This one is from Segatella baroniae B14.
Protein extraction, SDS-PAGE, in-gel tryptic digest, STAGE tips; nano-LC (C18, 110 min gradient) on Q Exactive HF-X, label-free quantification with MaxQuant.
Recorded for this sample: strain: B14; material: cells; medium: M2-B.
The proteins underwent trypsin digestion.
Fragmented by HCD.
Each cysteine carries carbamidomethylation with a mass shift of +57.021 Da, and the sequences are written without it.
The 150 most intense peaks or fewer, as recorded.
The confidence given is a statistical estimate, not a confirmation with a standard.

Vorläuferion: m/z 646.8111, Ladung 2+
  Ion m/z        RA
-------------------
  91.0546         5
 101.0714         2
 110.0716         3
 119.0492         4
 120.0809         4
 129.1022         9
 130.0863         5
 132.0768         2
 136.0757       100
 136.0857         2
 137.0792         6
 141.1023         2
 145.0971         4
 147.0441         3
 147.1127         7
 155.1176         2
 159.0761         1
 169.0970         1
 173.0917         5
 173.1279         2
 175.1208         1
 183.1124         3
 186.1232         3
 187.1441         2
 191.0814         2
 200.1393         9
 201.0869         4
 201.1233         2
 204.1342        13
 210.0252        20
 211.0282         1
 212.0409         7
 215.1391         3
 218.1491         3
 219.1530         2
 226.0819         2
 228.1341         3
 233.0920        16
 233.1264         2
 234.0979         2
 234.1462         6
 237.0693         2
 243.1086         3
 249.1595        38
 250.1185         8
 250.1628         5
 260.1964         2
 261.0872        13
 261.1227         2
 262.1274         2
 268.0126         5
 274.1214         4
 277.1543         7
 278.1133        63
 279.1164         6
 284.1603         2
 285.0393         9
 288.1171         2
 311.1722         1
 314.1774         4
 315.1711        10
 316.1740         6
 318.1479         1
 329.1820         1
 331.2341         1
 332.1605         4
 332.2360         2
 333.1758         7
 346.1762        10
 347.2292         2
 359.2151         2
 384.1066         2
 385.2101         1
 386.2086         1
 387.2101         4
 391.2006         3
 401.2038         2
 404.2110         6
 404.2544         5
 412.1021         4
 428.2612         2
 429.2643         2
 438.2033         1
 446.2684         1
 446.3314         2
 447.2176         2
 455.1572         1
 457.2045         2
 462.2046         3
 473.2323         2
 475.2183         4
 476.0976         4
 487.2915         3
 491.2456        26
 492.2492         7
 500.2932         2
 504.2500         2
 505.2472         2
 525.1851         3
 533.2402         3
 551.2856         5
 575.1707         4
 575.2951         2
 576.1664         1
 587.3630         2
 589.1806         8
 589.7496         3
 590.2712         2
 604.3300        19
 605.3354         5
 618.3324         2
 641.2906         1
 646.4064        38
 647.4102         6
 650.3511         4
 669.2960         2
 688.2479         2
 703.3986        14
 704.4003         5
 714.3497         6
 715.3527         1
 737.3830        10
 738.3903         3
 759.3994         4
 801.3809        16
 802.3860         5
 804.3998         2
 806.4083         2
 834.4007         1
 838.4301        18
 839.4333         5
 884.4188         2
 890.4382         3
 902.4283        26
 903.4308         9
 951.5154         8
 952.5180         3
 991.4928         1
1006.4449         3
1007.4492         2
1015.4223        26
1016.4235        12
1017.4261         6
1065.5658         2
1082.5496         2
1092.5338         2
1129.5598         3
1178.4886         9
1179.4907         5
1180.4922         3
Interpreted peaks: y1-H2O 129.1022, y1-NH3 130.0863, imm(Y) 136.0757, imm(Y)+i 137.0792, y1 147.1127, y2 234.1462, a2 250.1185, b2-NH3 261.0872, b2 278.1133, b2+i 279.1164, int NIT-H2O 311.1722, int M[+15.9949]GL 318.1479, int NIT 329.1820, y3 347.2292, b3 391.2006, y4 404.2544, int SYM[+15.9949]G 455.1572, b4-NH3 475.2183, y5-CH4SO 487.2915, y5 551.2856, y6-CH4SO 650.3511, y6 714.3497, y6+i 715.3527, y7-CH4SO 737.3830, y7-CH4SO+i 738.3903, y7 801.3809, y7+i 802.3860, y8-CH4SO 838.4301, y8-CH4SO+i 839.4333, y8-H2O 884.4188, y8 902.4283, y8+i 903.4308, y9-CH4SO 951.5154, y9-CH4SO+i 952.5180, y10 1129.5598
ID: YNITSYM[+15.9949]GLSK
Probability: 0.99
PTMs: oxidation on M7
Molecular formula: C57H89N13O19S
Monoisotopic mass: 1291.6118 Da
Precursor error: -3.2 ppm
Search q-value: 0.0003